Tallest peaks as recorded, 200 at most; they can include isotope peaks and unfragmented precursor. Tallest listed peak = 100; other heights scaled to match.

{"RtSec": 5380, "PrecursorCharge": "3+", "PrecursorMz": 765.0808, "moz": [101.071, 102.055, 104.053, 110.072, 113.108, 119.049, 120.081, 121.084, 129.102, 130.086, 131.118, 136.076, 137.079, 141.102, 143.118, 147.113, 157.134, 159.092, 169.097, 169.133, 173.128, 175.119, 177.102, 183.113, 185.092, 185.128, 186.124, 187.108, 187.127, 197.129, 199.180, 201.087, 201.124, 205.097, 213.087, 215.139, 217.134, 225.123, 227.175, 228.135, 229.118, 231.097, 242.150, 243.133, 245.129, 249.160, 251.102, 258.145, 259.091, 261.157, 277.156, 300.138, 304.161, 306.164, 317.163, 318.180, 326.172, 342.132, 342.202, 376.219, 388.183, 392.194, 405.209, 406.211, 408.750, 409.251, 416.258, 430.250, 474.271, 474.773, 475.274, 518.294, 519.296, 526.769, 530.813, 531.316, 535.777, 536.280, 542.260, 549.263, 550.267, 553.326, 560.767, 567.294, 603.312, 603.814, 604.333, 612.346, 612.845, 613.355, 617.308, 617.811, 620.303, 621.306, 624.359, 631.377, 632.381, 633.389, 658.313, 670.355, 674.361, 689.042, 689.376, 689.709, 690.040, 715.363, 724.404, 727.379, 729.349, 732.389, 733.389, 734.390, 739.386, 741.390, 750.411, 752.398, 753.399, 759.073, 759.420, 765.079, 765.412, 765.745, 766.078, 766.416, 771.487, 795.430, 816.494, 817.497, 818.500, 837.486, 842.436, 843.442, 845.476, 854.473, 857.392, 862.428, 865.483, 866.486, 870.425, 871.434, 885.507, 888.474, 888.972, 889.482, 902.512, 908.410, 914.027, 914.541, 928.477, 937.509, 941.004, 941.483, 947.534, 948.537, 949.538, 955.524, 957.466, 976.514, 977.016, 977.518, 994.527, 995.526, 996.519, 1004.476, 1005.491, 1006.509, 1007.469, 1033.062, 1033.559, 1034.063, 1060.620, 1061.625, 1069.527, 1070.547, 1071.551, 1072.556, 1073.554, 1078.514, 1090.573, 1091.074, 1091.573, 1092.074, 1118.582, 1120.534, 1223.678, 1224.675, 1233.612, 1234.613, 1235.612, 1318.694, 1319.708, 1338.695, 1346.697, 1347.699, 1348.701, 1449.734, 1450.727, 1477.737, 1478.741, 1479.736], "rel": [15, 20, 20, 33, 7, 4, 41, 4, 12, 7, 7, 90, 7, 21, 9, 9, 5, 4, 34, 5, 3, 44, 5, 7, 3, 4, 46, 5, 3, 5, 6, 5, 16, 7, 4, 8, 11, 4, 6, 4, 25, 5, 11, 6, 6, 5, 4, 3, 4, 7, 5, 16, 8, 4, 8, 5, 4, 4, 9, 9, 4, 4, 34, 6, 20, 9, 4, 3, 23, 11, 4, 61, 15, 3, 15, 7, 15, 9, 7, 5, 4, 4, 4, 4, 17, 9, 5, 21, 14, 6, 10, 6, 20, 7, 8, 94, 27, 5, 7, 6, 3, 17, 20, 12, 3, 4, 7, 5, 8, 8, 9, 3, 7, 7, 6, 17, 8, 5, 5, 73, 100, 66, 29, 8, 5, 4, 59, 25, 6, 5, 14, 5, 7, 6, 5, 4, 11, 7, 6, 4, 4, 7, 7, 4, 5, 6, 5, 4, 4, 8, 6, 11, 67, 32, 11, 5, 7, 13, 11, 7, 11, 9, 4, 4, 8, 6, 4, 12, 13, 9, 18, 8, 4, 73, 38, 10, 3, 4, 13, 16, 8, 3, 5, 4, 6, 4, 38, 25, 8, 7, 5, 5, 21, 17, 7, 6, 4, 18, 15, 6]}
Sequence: LDLAGRDLTDYLMK(cam)ILTER
ID confidence: high, 90%
Mods: carbamidomethylation on K14
Elemental formula: C100H169N27O32S
Mass error: +2.5 ppm
Intensity explained: 69%
Bond coverage: 16 of 18
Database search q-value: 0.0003
Observed mass: 2292.221 Da
Fragment ions: 175.119: y1, 304.161: y2, 405.209: y3, 518.294: y4, 631.377: y5, 816.494: y6, 408.750: y6^2, 947.534: y7, 474.271: y7^2, 1060.620: y8, 530.813: y8^2, 1223.678: y9, 612.346: y9^2, 941.004: y15^2, 976.514: y16^2, 1033.062: y17^2, 689.042: y17^3, 1090.573: y18^2, 727.379: y18^3, 229.118: b2, 342.202: b3, 741.390: b7, 854.473: b8, 955.524: b9, 1070.547: b10, 535.777: b10^2, 1233.612: b11, 617.308: b11^2, 1346.697: b12, 1477.737: b13, 888.474: b15^2, 388.183: y3-NH3, 937.509: b9-H2O, 526.769: b10-H2O^2, 201.124: a2, 1318.694: a12, 1449.734: a13, 759.073: parent-H2O^3, 765.079: parent^3, 157.134: int. LA-CO, 185.128: int. LA, 197.129: int. LT-H2O, 199.180: int. IL-CO, 213.087: int. TE-H2O, 215.139: int. LT, 227.175: int. IL, 231.097: int. TE, 242.150: int. LAG, 249.160: int. YL-CO, 277.156: int. YL, 317.163: int. MK(cam), 430.250: int. LMK(cam), 102.055: immonium E, 104.053: immonium M, 136.076: immonium Y, 137.079: immonium Y isotope, 406.211: y3 isotope, 409.251: y6^2 isotope, 474.773: y7^2 isotope, 475.274: y7^2 2nd isotope, 519.296: y4 isotope, 531.316: y8^2 isotope, 536.280: b10^2 isotope, 612.845: y9^2 isotope, 617.811: b11^2 isotope, 632.381: y5 isotope, 633.389: y5 2nd isotope, 689.376: y17^3 isotope, 689.709: y17^3 2nd isotope, 690.040: y17^3 3rd isotope, 765.412: parent^3 isotope, 765.745: parent^3 2nd isotope, 766.078: parent^3 3rd isotope, 817.497: y6 isotope, 818.500: y6 2nd isotope, 888.972: b15^2 isotope, 889.482: b15^2 2nd isotope, 948.537: y7 isotope, 949.538: y7 2nd isotope, 977.016: y16^2 isotope, 977.518: y16^2 2nd isotope, 1033.559: y17^2 isotope, 1034.063: y17^2 2nd isotope, 1061.625: y8 isotope, 1071.551: b10 isotope, 1072.556: b10 2nd isotope, 1073.554: b10 3rd isotope, 1091.074: y18^2 isotope, 1091.573: y18^2 2nd isotope, 1092.074: y18^2 3rd isotope, 1224.675: y9 isotope, 1234.613: b11 isotope, 1235.612: b11 2nd isotope, 1319.708: a12 isotope, 1347.699: b12 isotope, 1348.701: b12 2nd isotope, 1450.727: a13 isotope, 1478.741: b13 isotope, 1479.736: b13 2nd isotope

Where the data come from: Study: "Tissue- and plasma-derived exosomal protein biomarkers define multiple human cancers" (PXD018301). Organisms in this study: Homo sapiens and Mus musculus. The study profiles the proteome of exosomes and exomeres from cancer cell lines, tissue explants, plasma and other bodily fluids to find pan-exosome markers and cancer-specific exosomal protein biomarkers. The sample: strain: 4T1 (breast cancer cell line); material: exosomes from cell culture supernatant; extract: sequential ultracentrifugation, tryptic digest. Proteins were cut into peptides with trypsin. Tandem mass spectra were obtained by HCD.